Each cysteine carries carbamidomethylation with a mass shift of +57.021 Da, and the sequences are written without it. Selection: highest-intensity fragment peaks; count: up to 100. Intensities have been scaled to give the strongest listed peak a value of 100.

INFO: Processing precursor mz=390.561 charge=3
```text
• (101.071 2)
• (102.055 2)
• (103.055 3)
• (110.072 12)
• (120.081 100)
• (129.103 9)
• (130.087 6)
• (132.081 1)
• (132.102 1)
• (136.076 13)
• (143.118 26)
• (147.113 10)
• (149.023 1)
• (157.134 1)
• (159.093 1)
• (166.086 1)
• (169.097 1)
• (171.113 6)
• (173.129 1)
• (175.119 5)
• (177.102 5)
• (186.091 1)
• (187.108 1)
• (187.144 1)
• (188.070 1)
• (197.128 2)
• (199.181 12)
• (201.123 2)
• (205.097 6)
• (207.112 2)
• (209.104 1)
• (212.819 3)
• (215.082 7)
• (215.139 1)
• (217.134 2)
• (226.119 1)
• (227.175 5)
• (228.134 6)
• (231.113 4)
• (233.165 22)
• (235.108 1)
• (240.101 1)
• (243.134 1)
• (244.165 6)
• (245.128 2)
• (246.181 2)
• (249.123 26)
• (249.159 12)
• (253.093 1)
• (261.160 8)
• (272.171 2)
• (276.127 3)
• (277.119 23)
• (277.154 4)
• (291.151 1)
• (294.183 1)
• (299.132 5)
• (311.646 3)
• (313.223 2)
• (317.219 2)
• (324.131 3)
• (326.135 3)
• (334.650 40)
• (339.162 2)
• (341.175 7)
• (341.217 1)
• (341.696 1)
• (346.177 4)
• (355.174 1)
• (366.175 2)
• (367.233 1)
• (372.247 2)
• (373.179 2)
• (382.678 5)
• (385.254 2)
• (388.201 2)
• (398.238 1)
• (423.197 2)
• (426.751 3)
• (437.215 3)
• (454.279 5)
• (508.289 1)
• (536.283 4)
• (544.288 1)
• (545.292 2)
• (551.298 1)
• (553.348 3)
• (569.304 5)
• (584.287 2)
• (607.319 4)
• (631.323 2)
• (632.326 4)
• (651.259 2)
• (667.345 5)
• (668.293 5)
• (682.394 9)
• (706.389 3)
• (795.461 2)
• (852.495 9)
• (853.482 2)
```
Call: FGLGLLDHAVK
Confidence in the match: 99%
Modified residues: none
Theoretical neutral mass: 1168.6604 Da
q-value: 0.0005
From protein: Protein MSN5 (MSN5, P52918)
Residues: 62-72
Peptide ends: one end was not made by the enzyme
Assignments:
- immonium F, 120.081
- immonium H, 110.072
- y1, 147.113
- y8, 852.495
- y1-18, 129.103
- y6, 682.394
- y1-17, 130.087
- b2, 205.097
- GLG internal, 228.134
- a2, 177.102
- y5, 569.304
- y4, 454.279
- y8^2+, 426.751
- LDHA internal, 437.215
- DHA internal, 324.131
- DHAV internal, 423.197
- y3, 317.219
- y2, 246.181
- LDH internal, 366.175
- y7^2+, 398.238
- y6^2+, 341.696
- y5-18, 551.298
- GLGL internal, 341.217

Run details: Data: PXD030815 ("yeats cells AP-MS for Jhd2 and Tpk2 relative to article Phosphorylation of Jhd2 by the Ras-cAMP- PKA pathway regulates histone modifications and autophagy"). Sample: Saccharomyces cerevisiae. The study asks how glucose availability, via the Ras-cAMP-PKA pathway, regulates histone H3K4 trimethylation through phosphorylation of the demethylase Jhd2 by the PKA subunit Tpk2. Affinity purification-mass spectrometry of tagged Jhd2 and Tpk2 from yeast was used to find interacting proteins and to map Jhd2 phosphorylation sites (S321, S340). Recorded for this sample: material: affinity-purified protein complexes from cell lysate; medium: YPD rich medium; time: grown to OD600 1.0; extract: anti-FLAG or IgG bead affinity purification, on-bead trypsin digest. Protease: trypsin. Measured on Q Exactive HF (HCD).